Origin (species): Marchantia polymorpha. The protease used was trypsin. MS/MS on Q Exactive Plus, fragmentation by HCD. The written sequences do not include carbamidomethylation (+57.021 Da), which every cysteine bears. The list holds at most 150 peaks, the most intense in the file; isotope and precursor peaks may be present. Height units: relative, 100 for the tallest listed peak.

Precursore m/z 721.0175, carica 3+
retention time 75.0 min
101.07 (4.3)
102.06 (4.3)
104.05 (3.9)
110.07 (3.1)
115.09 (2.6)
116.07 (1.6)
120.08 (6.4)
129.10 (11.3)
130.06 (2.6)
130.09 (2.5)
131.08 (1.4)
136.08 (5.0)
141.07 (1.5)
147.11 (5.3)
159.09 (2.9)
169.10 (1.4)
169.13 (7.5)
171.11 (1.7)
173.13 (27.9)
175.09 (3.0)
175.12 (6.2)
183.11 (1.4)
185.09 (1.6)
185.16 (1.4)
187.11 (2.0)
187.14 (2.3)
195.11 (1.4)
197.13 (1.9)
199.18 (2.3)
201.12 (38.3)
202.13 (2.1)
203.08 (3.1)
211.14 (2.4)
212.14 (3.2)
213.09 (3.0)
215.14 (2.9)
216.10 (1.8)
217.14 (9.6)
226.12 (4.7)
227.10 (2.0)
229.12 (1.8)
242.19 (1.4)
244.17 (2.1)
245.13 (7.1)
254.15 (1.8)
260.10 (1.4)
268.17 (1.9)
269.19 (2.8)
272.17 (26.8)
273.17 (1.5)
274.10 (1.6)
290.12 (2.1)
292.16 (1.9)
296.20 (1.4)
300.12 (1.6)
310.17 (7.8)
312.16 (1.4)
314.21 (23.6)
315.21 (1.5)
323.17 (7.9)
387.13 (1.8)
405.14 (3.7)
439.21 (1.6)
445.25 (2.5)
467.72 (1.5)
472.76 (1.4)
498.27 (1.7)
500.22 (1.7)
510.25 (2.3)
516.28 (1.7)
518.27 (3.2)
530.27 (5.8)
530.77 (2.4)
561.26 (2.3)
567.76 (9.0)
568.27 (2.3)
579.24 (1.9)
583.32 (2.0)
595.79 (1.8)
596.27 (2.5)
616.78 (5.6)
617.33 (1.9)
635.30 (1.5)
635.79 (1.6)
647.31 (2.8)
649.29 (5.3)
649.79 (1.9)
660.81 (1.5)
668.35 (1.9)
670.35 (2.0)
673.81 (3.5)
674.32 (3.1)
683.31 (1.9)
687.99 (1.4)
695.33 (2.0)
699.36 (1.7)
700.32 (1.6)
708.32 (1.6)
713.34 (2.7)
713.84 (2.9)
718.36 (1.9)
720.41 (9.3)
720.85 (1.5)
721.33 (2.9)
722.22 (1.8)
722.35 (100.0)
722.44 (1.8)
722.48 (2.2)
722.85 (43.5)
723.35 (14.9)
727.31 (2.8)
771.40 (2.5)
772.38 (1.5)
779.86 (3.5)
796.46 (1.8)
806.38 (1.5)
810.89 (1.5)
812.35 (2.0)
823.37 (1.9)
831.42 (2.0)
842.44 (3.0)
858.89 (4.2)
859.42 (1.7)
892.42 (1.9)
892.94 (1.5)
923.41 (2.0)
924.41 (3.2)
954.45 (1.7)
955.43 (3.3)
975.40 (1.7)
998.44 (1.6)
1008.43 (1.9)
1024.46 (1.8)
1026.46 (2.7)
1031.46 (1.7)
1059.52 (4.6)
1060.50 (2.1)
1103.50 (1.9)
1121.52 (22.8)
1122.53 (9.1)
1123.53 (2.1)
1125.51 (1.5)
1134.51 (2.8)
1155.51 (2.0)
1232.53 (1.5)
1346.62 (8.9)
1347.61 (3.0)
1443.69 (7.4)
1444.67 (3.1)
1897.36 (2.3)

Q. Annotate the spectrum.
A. y1+ +K at 147.11 | y2+ +Y at 310.17 | y3+ +E at 439.21 | y4+ +A at 510.25 | y5+ +H at 647.31 | y7+ +FE at 923.41 | y8+ +T at 1024.46 | y9+ +P at 1121.52 | y9++ at 561.26 | y11+ +PQ at 1346.62 | y11++ at 673.81 | y12+ +P at 1443.69 | y13++ +D at 779.86 | y14++ +S at 823.37 | y15++ +A at 858.89 | y16++ +M at 924.41 | b2+ +SL at 201.12 | b3+ +L at 314.21 | b4+ +M at 445.25 | b5+ +A at 516.28 | y1-H2O+ at 129.10 | y1-NH3+ at 130.09 | y2-H2O+ at 292.16 | y9-H2O+ at 1103.50 | y10-NH3++ at 616.78 | y12-H2O++ at 713.34 | y12-NH3++ at 713.84 | b2-H2O+ at 183.11 | b3-H2O+ at 296.20 | b5-H2O+ at 498.27 | b7-H2O+ at 700.32 | a2+ at 173.13 | internal MA-CO at 175.09 | internal DP-CO at 185.09 | internal PP at 195.11 | internal MA at 203.08 | internal DP at 213.09 | internal LM-CO at 217.14 | internal PQ at 226.12 | internal LM at 245.13 | internal ASD at 274.10 | internal MAS at 290.12 | internal SDP at 300.12 | internal PPQ at 323.17 | internal MASD at 405.14 | internal PTFEHA at 683.31 | imm Q at 101.07 | imm E at 102.06 | imm M at 104.05 | imm H at 110.07 | imm F at 120.08 | imm Y at 136.08 | b2+ isotope at 202.13 | b3+ isotope at 315.21 | y11++ isotope at 674.32 | y9+ isotope at 1122.53 | y9+ 2nd isotope at 1123.53

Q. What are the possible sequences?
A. {"SLLMASDPPQPTFEHAEYK": "99%"}

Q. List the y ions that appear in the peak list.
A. y1, y2, y3, y4, y5, y7, y8, y9, y11, y12, y13, y14, y15 and y16.

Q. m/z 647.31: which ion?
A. You are looking at y5+ at m/z 647.31, which corresponds to the last 5 residues (HAEYK), charge 1+.